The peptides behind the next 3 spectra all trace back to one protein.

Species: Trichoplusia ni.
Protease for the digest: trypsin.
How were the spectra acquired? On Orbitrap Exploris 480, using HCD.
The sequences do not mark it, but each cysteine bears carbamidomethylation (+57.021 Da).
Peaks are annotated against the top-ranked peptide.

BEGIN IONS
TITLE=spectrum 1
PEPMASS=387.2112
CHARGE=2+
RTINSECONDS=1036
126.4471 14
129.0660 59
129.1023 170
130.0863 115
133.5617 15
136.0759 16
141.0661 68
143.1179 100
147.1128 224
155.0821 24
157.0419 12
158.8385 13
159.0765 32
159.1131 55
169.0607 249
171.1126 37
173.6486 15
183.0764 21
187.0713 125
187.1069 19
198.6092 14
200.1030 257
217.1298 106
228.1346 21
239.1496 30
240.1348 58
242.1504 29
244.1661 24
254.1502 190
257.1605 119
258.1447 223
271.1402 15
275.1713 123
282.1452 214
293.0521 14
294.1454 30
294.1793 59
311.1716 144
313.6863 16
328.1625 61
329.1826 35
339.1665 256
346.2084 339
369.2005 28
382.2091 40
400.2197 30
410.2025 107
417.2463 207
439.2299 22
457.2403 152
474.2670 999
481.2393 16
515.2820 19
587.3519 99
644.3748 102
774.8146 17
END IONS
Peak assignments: 474.2670: y5, 346.2084: y3, 200.1030: int. AQ, 339.1665: b4-18, 169.0607: b2-18, 147.1128: y1, 258.1447: y2-17, 282.1452: b3-18, 417.2463: y4, 129.1023: y1-18, 457.2403: y5-17, 187.0713: b2, 275.1713: y2, 257.1605: y2-18, 130.0863: y1-17, 410.2025: b5-18, 644.3748: y7, 143.1179: int. GL-28, 587.3519: y6, 328.1625: int. GAAQ, 294.1793: y6^2, 129.0660: int. GA, 171.1126: int. GL, 329.1826: y3-17, 159.0765: a2, 400.2197: y4-17, 242.1504: int. LGA, 228.1346: int. GLG, 481.2393: b6-18, 271.1402: int. AAQ
Hits:
1. EGLGAAQK | 99%

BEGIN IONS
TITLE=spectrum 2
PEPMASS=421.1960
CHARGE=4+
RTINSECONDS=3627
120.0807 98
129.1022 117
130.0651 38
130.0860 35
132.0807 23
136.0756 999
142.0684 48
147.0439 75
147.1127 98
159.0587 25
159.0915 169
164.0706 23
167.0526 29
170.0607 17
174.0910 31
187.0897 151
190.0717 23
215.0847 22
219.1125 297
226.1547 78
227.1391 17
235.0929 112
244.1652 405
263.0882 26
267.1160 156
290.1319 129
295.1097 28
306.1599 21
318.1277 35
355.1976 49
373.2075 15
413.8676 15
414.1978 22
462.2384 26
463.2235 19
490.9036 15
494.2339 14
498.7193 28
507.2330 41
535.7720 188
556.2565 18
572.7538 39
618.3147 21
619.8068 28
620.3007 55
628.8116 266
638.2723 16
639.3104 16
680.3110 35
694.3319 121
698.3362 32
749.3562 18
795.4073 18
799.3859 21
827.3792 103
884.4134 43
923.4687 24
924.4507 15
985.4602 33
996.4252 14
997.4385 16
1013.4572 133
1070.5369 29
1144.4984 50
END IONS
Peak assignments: 136.0756: Imm-Y, 244.1652: y2, 628.8116: y9^2, 535.7720: y8^2, 159.0915: Imm-W, 267.1160: a2, 290.1319: int. MW-28, 694.3319: y10^2, 129.1022: y1-18, 235.0929: int. MM-28, 147.1127: y1, 120.0807: Imm-F, 226.1547: y2-18, 620.3007: y9-17^2, 355.1976: y3-18, 130.0860: y1-17, 318.1277: int. MW, 1070.5369: y8, 295.1097: b2, 619.8068: y9-18^2, 263.0882: int. MM, 462.2384: y7^2, 923.4687: y7, 618.3147: int. WFQR, 463.2235: y10^3, 795.4073: y6, 227.1391: y2-17, 639.3104: y5, 373.2075: y3
Hits:
1. YMMWFQRHEEPK | 99%

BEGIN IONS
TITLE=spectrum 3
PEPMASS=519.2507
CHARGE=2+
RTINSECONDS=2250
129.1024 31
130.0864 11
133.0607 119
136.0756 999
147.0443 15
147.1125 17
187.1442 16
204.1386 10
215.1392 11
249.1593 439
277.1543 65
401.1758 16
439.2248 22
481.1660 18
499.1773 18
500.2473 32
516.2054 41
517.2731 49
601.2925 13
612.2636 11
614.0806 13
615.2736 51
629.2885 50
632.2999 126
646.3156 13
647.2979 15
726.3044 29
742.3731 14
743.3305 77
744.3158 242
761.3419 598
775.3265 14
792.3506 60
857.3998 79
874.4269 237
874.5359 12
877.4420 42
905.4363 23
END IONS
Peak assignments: 136.0756: Imm-Y, 761.3419: y6, 249.1593: a2, 744.3158: y6-17, 874.4269: y7, 632.2999: y5, 133.0607: y1, 857.3998: y7-17, 743.3305: y6-18, 277.1543: b2, 792.3506: b6, 615.2736: y5-17, 517.2731: y4, 877.4420: a7, 516.2054: int. EDRD, 500.2473: y4-17, 905.4363: b7, 401.1758: int. EDR, 775.3265: b6-17
Hits:
1. YLEDRDLN | 99%

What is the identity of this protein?
CCR4-NOT transcription complex subunit 3 (LOC113491996, A0A7E5V9U4).

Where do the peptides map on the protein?
EGLGAAQK (106-113), YMMWFQRHEEPK (1018-1029), YLEDRDLN (1062-1069).

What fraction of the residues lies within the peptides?
28 of 1069 residues covered (3%).